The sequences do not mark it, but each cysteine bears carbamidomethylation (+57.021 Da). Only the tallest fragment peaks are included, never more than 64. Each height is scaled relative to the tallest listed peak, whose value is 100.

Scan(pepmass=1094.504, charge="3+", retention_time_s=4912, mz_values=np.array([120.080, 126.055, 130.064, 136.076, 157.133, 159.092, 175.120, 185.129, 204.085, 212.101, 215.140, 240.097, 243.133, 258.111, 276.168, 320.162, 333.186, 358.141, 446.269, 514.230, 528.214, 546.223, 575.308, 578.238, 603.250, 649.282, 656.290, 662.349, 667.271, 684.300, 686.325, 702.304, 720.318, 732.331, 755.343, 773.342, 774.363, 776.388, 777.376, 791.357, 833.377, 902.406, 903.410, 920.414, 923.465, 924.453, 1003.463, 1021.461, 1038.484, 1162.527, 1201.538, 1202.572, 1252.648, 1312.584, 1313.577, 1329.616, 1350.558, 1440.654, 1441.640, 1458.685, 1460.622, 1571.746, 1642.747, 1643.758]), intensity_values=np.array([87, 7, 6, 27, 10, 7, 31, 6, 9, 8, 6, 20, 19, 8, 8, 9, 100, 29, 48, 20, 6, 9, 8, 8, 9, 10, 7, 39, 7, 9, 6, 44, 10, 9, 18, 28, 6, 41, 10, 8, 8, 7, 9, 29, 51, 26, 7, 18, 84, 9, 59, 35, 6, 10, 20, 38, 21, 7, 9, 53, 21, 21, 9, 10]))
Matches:
- TSPMEGVAFTVDDFAAAIEQYDFNSEIGTR | confident
PTMs: none | Theoretical neutral mass: 3280.4870 Da | Intensity explained: 75% | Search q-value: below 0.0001 | Observed mass: 3280.490 Da | Order not shown by the fragments: T1-E5, V11-A16, I18-E19
Assigned peaks: imm. F 120.080, imm. Y 136.076, int AI-CO 157.133, y1+ 175.120, int AI 185.129, int IE-CO 215.140, int IE 243.133, y2+ 276.168, int AFT 320.162, y3+ 333.186, int PME 358.141, y4+ 446.269, int PMEGV 514.230, b5-H2O+ 528.214, b5+ 546.223, y5+ 575.308, b6+ 603.250, y11-H2O++ 656.290, y6+ 662.349, b7-H2O+ 684.300, b7+ 702.304, b8-H2O+ 755.343, b8+ 773.342, y7+ 776.388, y13-H2O++ 777.376, b9-H2O+ 902.406, b9+ 920.414, y8+ 923.465, b10-H2O+ 1003.463, b10+ 1021.461, y9+ 1038.484, y10+ 1201.538, y11-NH3+ 1312.584, y11+ 1329.616, y12-H2O+ 1440.654, y12-NH3+ 1441.640, y13+ 1571.746, y14+ 1642.747, y14+ isotope 1643.758

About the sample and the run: The sample was sourced from Arabidopsis thaliana. The peptides result from digestion with trypsin. The instrument in this experiment was Q Exactive Plus.